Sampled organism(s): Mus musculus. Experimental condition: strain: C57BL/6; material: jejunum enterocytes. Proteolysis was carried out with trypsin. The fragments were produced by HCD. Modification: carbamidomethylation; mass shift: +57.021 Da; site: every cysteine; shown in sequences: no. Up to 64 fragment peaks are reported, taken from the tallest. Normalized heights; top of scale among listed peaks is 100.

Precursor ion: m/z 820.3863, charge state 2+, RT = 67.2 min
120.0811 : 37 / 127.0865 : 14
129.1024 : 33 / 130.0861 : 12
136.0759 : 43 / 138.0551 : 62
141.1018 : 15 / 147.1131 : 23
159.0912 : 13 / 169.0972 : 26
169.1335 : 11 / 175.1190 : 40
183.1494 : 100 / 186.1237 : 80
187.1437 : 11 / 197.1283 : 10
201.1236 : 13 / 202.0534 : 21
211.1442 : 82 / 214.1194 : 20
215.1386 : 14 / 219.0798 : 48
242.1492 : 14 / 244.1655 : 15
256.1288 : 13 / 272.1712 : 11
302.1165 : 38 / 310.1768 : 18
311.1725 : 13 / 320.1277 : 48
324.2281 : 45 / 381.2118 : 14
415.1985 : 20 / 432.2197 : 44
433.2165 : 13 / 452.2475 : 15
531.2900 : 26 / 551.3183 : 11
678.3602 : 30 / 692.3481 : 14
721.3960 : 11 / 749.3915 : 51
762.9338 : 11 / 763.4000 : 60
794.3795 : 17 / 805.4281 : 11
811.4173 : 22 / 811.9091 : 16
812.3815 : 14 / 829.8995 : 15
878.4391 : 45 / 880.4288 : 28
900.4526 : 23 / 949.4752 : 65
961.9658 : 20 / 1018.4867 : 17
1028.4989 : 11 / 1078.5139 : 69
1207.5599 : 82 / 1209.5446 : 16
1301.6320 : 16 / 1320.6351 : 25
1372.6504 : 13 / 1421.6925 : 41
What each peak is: Imm-F = 120.0811, y(1) = 175.1190, b(2) = 219.0798, b(3)-CH4SO = 256.1288, b(3)-H2O = 302.1165, b(3) = 320.1277, b(4)-H2O = 415.1985, y(4) = 432.2197, b(4) = 433.2165, y(5) = 531.2900, y(6) = 678.3602, y(7) = 749.3915, y(8) = 878.4391, y(9) = 949.4752, y(10) = 1078.5139, y(11) = 1207.5599, y(12) = 1320.6351, y(13) = 1421.6925
Ranked matches:
1. AM[Oxidation]TLEEAEAFVGAER	almost certain, 99%
PTMs: oxidation on M2
Chemical formula: C69H110N18O26S
Explained intensity: 40%
Backbone bonds with an ion: 11 of 14
Residues the ladder does not order: A1-M2, G12-E14
Apparently also in the isolation window: NVPILYTASQACLQHPDVAAYK (3+, m/z 820.42): y(1) = 147.1131, b(2) = 214.1194, y(2) = 310.1768, b(3) = 311.1725, y(3) = 381.2118, y(4) = 452.2475, y(5) = 551.3183, y(7) = 763.4000, y(8) = 900.4526, y(11) = 1301.6320